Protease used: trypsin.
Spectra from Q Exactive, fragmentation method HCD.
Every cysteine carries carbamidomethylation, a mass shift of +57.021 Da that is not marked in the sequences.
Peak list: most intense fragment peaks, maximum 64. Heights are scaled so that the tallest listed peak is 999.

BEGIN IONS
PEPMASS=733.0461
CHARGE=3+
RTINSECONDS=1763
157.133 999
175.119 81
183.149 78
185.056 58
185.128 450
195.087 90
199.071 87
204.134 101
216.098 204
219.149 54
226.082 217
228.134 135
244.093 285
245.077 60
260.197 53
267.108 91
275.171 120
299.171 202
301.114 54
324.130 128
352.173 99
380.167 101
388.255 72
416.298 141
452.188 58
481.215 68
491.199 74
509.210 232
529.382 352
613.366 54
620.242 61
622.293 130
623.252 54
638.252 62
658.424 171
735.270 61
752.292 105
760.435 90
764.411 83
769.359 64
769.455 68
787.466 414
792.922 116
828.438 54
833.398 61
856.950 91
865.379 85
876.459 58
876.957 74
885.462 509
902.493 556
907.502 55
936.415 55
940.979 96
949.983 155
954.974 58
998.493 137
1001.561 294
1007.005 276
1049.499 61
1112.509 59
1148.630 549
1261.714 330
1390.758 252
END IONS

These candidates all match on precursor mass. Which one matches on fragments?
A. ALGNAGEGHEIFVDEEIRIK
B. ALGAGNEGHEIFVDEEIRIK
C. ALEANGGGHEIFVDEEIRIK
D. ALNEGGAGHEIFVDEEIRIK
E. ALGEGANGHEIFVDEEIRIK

Choose D, ALNEGGAGHEIFVDEEIRIK.

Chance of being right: 99%
Peak labels: y2 at 260.20, y3 at 416.30, y4 at 529.38, y5 at 658.42, y6 at 787.47, y7 at 902.49, y8 at 1001.56, y9 at 1148.63, y10 at 1261.71, y11 at 1390.76, y12++ at 764.41, y13++ at 792.92, y14++ at 828.44, y15++ at 856.95, y16++ at 885.46, y17++ at 949.98, y18++ at 1007.01, b2 at 185.13, b3 at 299.17, b10 at 936.42, b11 at 1049.50, y6-H2O at 769.46, y16-H2O++ at 876.46, y17-H2O++ at 940.98, y18-NH3++ at 998.49, a2 at 157.13, int GH at 195.09, int NE-CO at 216.10, int NE-H2O at 226.08, int LN at 228.13, int NE at 244.09, int DE at 245.08, int HE at 267.11, int NEG at 301.11, int GHE at 324.13, y16-H2O++ isotope at 876.96
Probable co-eluting peptide: KLNSAVFPGGQGGPLM(ox)HVIAGK (3+), giving y2 at 204.13, y3 at 275.17, y4 at 388.26, b6 at 613.37, b7 at 760.44